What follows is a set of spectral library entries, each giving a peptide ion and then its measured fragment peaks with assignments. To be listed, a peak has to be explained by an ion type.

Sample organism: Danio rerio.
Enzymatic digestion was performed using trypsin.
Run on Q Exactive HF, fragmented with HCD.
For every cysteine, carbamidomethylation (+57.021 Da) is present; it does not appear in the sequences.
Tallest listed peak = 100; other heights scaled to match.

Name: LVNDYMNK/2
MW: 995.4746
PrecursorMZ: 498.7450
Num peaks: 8
147.113 11 y1
185.165 100 a2
213.160 27 b2
261.155 31 y2
392.196 14 y3
393.139 27 int NDY
555.262 15 y4
784.325 89 y6
Confidence: very high